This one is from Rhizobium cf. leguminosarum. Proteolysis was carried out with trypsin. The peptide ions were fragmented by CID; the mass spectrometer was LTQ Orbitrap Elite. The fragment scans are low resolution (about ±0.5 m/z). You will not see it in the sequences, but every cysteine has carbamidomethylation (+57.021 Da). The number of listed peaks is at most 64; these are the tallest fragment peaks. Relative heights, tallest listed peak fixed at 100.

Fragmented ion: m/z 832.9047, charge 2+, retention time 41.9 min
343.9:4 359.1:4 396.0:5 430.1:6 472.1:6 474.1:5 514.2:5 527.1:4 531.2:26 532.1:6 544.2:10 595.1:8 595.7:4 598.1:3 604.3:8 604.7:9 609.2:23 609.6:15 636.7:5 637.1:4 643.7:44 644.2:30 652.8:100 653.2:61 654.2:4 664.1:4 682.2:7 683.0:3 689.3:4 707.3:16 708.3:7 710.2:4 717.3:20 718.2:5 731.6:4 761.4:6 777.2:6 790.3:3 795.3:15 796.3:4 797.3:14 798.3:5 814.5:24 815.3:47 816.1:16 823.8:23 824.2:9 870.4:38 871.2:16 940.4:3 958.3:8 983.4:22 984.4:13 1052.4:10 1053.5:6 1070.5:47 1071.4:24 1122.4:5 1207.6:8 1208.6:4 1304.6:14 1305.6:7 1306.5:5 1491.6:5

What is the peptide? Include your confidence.
GSTDPHSLYYNAALR
ID confidence: high, 99%
Other contenders: -

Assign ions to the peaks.
359.1 -> y(3), 544.2 -> y(5), 595.1 -> b(6), 604.7 -> y(10)^2+, 643.7 -> y(11)-18^2+, 652.8 -> y(11)^2+, 664.1 -> b(7)-18, 682.2 -> b(7), 683.0 -> b(7) iso1, 707.3 -> y(6), 708.3 -> y(6) iso1, 710.2 -> y(12)^2+, 777.2 -> b(8)-18, 795.3 -> b(8), 796.3 -> b(8) iso1, 823.8 -> p-18^2+, 870.4 -> y(7), 871.2 -> y(7) iso1, 940.4 -> b(9)-18, 958.3 -> b(9), 983.4 -> y(8), 984.4 -> y(8) iso1, 1052.4 -> y(9)-18, 1070.5 -> y(9), 1071.4 -> y(9) iso1, 1207.6 -> y(10), 1208.6 -> y(10) iso1, 1304.6 -> y(11), 1305.6 -> y(11) iso1, 1306.5 -> b(12)

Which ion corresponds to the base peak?
Peak at m/z 652.8, assigned y(11)^2+: the last 11 residues (PHSLYYNAALR), charge 2+.

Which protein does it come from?
Integral membrane protein (A4U53_35345, A0A179B9K1, Rhizobium leguminosarum), residues 60 to 74 (other genes whose proteins hold it: 1).